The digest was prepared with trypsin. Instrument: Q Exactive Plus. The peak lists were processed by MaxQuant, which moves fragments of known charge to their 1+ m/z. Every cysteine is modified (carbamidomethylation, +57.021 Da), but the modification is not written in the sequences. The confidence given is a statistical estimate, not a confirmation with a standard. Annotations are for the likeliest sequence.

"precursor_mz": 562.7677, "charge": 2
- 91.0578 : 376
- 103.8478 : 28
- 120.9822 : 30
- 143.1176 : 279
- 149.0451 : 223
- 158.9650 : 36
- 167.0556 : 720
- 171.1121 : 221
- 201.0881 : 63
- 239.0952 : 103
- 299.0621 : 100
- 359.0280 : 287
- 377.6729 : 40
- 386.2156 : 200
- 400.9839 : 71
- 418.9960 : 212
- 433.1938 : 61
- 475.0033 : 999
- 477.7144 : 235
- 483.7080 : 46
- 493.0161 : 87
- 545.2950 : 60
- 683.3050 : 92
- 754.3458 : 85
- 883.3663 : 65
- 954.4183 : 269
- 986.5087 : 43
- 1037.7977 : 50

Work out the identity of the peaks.
mz,ion
143.1176,a2
954.4183,y8
477.7144,y8++
171.1121,b2
386.2156,y3
683.3050,y5
754.3458,y6
433.1938,y7-H2O++
377.6729,y6++

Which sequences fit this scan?
* AVAEACHPNR (firm)

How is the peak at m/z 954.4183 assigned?
m/z 954.4183 is y8: the last 8 residues (AEACHPNR), charge 1+.

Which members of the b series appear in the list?
b2.

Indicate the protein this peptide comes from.
tRNA 5-methylaminomethyl-2-thiouridine biosynthesis bifunctional protein MnmC (mnmC, Q9HYF0), residues 633 to 642.